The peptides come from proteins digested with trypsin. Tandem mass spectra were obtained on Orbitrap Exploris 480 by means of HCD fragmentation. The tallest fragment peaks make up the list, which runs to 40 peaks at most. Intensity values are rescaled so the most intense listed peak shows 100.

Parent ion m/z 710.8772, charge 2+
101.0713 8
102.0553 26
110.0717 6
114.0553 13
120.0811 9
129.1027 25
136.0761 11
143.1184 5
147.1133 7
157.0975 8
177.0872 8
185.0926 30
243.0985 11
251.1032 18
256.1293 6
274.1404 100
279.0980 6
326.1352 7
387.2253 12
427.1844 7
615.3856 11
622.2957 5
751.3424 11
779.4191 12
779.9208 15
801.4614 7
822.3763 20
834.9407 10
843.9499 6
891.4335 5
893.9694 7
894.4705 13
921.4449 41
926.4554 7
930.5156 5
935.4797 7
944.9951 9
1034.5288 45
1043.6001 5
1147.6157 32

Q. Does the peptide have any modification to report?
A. No, none to report.

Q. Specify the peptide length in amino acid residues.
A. It has 14 residues.

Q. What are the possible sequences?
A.
#1 AVDAQHEAVILPSA (0.99)

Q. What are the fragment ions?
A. y2 at 177.0872; y3 at 274.1404; y4 at 387.2253; b6 at 622.2957; b7 at 751.3424; b8 at 822.3763; b9 at 921.4449; b10 at 1034.5288; b11 at 1147.6157; y3-H2O at 256.1293; a2 at 143.1184; PS-CO internal at 157.0975; PS internal at 185.0926; immonium Q at 101.0713; immonium E at 102.0553; immonium H at 110.0717

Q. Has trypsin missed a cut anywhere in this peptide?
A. None were missed.

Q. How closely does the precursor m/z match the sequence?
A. Calculated m/z 710.8752 implies an error of +2.9 ppm.

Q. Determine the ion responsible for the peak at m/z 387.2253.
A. Ion: y4. m/z: 387.2253. Corresponds to the last 4 residues (LPSA), charge 1+.